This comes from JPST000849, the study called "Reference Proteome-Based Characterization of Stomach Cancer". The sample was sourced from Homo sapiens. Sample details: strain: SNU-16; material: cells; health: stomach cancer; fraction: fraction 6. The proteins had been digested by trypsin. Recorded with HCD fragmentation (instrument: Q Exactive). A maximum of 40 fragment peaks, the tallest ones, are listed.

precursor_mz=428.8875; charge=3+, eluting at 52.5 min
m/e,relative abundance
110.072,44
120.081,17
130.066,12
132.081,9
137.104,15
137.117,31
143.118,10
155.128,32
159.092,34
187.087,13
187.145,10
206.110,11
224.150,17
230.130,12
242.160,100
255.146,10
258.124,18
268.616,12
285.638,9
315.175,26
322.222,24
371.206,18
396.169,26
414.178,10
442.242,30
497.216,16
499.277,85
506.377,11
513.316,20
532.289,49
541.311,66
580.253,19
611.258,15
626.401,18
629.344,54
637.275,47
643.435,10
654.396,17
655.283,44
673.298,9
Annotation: y1 at 155.128; y2 at 242.160; y4 at 499.277; b3 at 414.178; b6 at 673.298; y1-H2O at 137.117; y2-H2O at 224.150; y3-NH3++ at 206.110; b3-H2O at 396.169; b4-H2O at 497.216; b6-H2O at 655.283; AW-CO internal at 230.130; AW internal at 258.124; immonium H at 110.072; immonium F at 120.081; immonium W at 159.092
Proposed peptide: EFHTTGLAWSK[Label:13C(6)15N(2)]
Estimated confidence: confident, 99%
PTMs: a heavy SILAC label on K11
Calculated mass: 1283.6390 Da
Mass error: +1.3 ppm
Intensity explained: 49%
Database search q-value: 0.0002
Source protein: Adenylyl cyclase-associated protein 1 (CAP1, Q01518)
Residues: 199-209
Protein's organism: Homo sapiens
Precursor neutral mass: 1283.641 Da
Order not shown by the fragments: E1-H3, T4-G6, A8-W9